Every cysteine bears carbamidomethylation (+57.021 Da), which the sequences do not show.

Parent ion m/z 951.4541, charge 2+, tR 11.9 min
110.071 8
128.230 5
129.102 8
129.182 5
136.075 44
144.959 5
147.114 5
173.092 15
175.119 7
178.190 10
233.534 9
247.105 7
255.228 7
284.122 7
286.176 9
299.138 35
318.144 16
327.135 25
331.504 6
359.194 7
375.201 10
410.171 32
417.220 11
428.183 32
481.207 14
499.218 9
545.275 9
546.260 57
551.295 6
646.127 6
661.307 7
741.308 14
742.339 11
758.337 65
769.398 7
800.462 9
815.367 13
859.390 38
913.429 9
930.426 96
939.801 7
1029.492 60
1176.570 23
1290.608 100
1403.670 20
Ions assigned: y11 at 1290.608, y8 at 930.426, y6 at 758.337, y9 at 1029.492, y4 at 546.260, imm Y at 136.075, y7 at 859.390, a2 at 299.138, b3 at 428.183, b3-H2O at 410.171, b2 at 327.135, y10 at 1176.570, internal-TA at 173.092, y6-NH3 at 741.308, b4-H2O at 481.207, y3 at 417.220, internal-INF at 375.201, b4 at 499.218, internal-TAI at 286.176, y1 at 175.119
Possible identities: {"YYTAINFVATPDEQNR": "99%"}
Mods: none; Mass error: -1.0 ppm; Stretches of unproven order: P11-D12, Q14-N15

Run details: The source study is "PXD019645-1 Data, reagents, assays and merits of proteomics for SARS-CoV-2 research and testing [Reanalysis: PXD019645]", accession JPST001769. Cell line proteomes, likely fractionated for deep coverage and in part stable isotope labelled; LC-MS/MS on Orbitrap Fusion Lumos; reprocessed with MaxQuant. Peptides were generated by digestion with trypsin. Spectrometer: Orbitrap Fusion Lumos.